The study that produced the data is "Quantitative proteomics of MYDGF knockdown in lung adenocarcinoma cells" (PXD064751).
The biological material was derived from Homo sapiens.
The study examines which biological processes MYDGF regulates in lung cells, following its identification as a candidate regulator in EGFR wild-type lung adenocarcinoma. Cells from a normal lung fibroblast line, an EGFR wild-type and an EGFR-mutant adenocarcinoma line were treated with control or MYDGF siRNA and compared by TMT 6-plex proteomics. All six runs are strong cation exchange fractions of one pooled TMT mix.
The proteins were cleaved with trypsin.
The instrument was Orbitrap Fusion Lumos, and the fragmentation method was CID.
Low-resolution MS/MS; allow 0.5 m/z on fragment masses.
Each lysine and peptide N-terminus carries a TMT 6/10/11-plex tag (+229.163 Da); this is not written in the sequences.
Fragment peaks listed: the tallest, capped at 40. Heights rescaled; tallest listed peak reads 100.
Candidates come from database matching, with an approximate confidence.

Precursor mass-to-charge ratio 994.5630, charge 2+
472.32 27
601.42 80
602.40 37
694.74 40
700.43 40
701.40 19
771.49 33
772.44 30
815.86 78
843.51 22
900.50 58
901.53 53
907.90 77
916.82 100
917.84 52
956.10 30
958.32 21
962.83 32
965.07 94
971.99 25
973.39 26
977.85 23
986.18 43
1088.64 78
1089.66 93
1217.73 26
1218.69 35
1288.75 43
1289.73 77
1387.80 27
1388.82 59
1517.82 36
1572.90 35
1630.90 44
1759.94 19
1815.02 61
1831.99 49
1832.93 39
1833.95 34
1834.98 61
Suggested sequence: ELEVAEGGKAELER - firm
Molecular formula: C80[13C]8H148N20[15N]2O29 | Calculated mass: 1987.0992 Da | Precursor mass error: +6.2 ppm | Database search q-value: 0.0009 | Protein: Hsp90 co-chaperone Cdc37 (CDC37, Q16543) | Protein positions: 70-83
Annotated peaks: y_8 (1088.64), y_9 +E (1217.73), y_10 +A (1288.75), y_11 +V (1387.80), y_11++ (694.74), b_2 +EL (472.32), b_3 +E (601.42), b_4 +V (700.43), b_5 +A (771.49), b_6 +E (900.50), b_3 isotope (602.40), b_4 isotope (701.40)